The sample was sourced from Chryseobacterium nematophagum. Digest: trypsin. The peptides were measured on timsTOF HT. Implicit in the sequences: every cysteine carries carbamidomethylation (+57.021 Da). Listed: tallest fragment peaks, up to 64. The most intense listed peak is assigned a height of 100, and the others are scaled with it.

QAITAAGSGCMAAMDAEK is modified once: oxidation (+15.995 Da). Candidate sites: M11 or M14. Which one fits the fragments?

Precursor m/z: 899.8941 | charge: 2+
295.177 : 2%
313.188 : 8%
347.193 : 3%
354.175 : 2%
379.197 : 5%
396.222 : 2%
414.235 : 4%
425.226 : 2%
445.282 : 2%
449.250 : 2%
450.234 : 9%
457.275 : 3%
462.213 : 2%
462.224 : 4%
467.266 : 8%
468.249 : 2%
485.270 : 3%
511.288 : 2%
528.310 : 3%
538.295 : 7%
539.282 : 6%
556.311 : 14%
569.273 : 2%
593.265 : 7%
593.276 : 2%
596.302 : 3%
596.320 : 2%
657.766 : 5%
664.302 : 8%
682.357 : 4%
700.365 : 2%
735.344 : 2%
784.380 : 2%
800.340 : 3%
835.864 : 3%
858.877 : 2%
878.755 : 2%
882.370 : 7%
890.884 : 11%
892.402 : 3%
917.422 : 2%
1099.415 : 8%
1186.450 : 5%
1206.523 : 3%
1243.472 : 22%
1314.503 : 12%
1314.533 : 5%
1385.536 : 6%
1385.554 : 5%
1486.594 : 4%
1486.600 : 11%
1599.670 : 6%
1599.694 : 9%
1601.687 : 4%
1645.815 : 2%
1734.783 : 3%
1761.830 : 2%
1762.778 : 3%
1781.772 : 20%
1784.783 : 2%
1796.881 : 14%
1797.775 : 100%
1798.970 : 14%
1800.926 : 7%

M11 bears the modification, and the peptide is QAITAAGSGCM(+15.99)AAMDAEK. M11 accounts for y5 at 593.265, y6 at 664.302 and b13 at 1206.523, which M14 cannot do.

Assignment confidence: 0.99
Annotated peaks: b3-H2O at 295.177; b3 at 313.188; y3 at 347.193; b4-H2O at 396.222; b4 at 414.235; a5 at 457.275; y4 at 462.224; b5-H2O at 467.266; b5-NH3 at 468.249; b5 at 485.270; b6-H2O at 538.295; b6-NH3 at 539.282; b6 at 556.311; y5 at 593.265; b7-NH3 at 596.302; y13++ at 657.766; y6 at 664.302; b8-H2O at 682.357; b8 at 700.365; y7 at 735.344; y16++ at 800.340; y17++ at 835.864; y8 at 882.370; parent-H2O++ at 890.884; b10 at 917.422; y10 at 1099.415; y11 at 1186.450; b13 at 1206.523; y12 at 1243.472; y13 at 1314.503; y14 at 1385.554; y15 at 1486.600; y16 at 1599.670